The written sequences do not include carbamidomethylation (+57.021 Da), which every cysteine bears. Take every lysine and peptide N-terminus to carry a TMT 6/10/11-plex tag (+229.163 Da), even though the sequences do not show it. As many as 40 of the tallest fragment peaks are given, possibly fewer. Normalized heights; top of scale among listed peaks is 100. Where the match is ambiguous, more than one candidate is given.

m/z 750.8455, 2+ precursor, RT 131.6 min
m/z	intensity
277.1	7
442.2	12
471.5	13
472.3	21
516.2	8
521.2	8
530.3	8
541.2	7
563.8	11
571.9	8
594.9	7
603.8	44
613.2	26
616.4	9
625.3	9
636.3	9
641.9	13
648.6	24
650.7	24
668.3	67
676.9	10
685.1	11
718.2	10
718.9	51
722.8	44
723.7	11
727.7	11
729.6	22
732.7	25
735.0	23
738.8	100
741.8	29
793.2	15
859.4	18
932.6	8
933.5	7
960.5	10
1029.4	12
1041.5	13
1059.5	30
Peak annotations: 442.2 [y3 +M(ox)EF]; 541.2 [y4 +V]; 571.9 [y9^2]; 625.3 [b3 +EEH]; 859.4 [b5 +SF]; 960.5 [b6 +T]; 1059.5 [b7 +V]; 530.3 [b7^2]; 603.8 [b8^2 +M(ox)]; 668.3 [b9^2 +E]; 277.1 [y2-18]; 1041.5 [b7-18]; 521.2 [b7-18^2]; 594.9 [b8-18^2]; 932.6 [a6]; 741.8 [parent-18^2]
Best match: EEHSFTVM(ox)EF (very high, 99%)
PTMs: oxidation on M8; Formula: C64[13C]4H98N13[15N]O22S; Share of listed intensity explained: 36%; Backbone bonds with an ion: 7 of 9; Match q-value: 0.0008; Precursor neutral mass: 1499.676 Da

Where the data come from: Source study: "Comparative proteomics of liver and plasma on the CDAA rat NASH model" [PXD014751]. The biological material was derived from Rattus norvegicus. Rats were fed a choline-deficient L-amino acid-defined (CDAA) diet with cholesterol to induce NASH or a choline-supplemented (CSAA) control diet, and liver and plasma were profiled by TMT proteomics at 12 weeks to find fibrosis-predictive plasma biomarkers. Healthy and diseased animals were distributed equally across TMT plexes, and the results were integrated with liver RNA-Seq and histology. The sample: strain: Han Wistar (RjHan:WI); time: 12 weeks on diet; diet: CDAA and CSAA animals mixed in one TMT plex. The digest was prepared with trypsin. Note that the data were acquired on Orbitrap Fusion Lumos with CID fragmentation. MS2 resolution: low (0.5 m/z tolerance).